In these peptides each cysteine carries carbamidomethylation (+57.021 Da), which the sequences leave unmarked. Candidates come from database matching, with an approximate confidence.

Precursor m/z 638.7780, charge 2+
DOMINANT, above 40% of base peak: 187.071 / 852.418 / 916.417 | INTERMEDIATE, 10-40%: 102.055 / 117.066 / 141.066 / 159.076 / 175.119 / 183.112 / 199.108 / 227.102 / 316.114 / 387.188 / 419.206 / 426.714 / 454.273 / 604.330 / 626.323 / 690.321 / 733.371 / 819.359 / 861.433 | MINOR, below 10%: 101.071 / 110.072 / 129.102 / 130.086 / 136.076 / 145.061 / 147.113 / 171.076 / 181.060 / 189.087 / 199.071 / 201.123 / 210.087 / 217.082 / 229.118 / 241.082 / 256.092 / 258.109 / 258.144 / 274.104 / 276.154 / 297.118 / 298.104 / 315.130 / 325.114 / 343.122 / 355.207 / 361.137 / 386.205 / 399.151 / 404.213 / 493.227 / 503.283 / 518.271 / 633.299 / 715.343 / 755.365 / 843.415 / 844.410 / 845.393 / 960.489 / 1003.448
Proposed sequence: ESGSPEGDVPM(+15.99)R
Confidence: confident, 99%
Theoretical neutral mass: 1275.5401 Da; Precursor mass error: +1.0 ppm; Explained intensity: 44%; Bonds covered: 9 of 11; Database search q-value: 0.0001; Protein: Collapsin response mediator protein 5.2 (dpysl5b, Q52PJ8); Taxon: Danio rerio; Measured neutral mass: 1275.541 Da; Order not shown by the fragments: E1-S2, P10-M11
Labelled peaks: [(102.055, "a1"), (175.119, "y1"), (189.087, "a2"), (199.071, "b2-H2O"), (217.082, "b2"), (256.092, "b3-H2O"), (274.104, "b3"), (343.122, "b4-H2O"), (355.207, "y3-CH4SO"), (361.137, "b4"), (399.151, "int(PEGD)"), (419.206, "y3"), (454.273, "y4-CH4SO"), (493.227, "y9-H2O++"), (518.271, "y4"), (626.323, "y6-CH4SO"), (633.299, "y5"), (690.321, "y6"), (755.365, "y7-CH4SO"), (819.359, "y7"), (852.418, "y8-CH4SO"), (916.417, "y8"), (1003.448, "y9")]

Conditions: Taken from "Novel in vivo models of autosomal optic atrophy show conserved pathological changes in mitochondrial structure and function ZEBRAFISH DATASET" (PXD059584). Sample source (organism): Danio rerio. 25 larval heads lysed in LYSE buffer with beads and sonication; iST kit (PreOmics) digestion; C18 nano-LC (Ultimate 3000 RSLCnano) on Q Exactive, HCD; MaxQuant label-free quantification. Experimental condition: material: larval heads. Protease used: trypsin. MS used: Q Exactive. The peak lists were processed by MaxQuant, which moves fragments of known charge to their 1+ m/z.